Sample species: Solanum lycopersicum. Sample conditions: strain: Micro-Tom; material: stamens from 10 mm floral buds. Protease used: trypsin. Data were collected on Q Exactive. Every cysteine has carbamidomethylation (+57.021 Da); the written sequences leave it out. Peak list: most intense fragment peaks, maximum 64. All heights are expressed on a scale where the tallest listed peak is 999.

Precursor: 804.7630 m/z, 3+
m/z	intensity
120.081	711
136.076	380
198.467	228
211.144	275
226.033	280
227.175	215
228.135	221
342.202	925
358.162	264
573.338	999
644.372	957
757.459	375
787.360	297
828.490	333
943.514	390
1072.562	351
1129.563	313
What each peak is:
ion	m/z
y6	573.338
y7	644.372
y8	757.459
y9	828.490
y10	943.514
y11	1072.562
b2	227.175
b3	342.202
internal VQ	228.135
internal IED	358.162
ID: ILDVPTSECIVIEDALAGVQAAK
Assignment confidence: fairly confident, 90%
Other contenders: -
Modified residues: only the fixed ones
Theoretical neutral mass: 2411.2618 Da
Precursor error: +2.2 ppm
Share of listed intensity explained: 67%
Bond coverage: 8 of 22
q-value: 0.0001
Species: Solanum lycopersicum
Measured neutral mass: 2411.267 Da
Order not shown by the fragments: V4-I12, G18-K23